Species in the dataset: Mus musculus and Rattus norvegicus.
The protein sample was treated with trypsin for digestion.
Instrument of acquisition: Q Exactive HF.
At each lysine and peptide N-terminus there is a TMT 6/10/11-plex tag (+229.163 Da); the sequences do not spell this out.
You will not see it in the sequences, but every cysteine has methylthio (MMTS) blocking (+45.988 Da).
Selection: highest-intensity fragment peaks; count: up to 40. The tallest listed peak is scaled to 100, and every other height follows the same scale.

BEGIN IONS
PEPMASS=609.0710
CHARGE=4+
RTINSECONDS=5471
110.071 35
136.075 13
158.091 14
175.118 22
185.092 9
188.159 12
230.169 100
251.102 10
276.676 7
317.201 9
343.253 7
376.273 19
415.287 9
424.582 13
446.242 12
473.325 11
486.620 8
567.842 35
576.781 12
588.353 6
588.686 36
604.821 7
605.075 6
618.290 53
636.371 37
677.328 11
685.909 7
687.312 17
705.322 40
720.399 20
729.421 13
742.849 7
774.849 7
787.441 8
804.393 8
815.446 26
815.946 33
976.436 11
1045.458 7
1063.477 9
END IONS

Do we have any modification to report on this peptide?
No, none.

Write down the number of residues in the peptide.
Peptide length = 19 residues.

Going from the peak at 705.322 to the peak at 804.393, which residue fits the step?
For a gap of 99.071, the match is valine (V), with residue mass 99.068.

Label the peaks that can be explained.
175.118 y1 +R, 720.399 y6, 567.842 y8^2 +GK, 636.371 y9^2 +H, 424.582 y9^3, 685.909 y10^2 +V, 729.421 y11^2 +S, 486.620 y11^3, 815.446 y13^2 +GD, 317.201 b1 +S, 446.242 b2 +E, 618.290 b4 +GD, 705.322 b5 +S, 804.393 b6 +V, 976.436 b8 +GD, 1063.477 b9 +S, 158.091 y1-NH3, 687.312 b5-H2O, 1045.458 b9-H2O, 677.328 a5, 604.821 prec-NH3^4, 185.092 int PS, 415.287 int GK, 110.071 imm H, 136.075 imm Y, 230.169 intact tag, 605.075 prec-NH3^4+i, 815.946 y13^2+i

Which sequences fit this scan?
SEGDSVGDSVHGKPSVVYR (99%)

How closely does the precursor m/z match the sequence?
The theoretical m/z is 609.0748, which gives an error of -6.3 ppm.

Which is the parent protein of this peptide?
Protein RER1 (Rer1, Q9CQU3, Mus musculus), residues 2 to 20 (shared; other genes: 1).

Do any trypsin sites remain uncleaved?
Zero missed sites.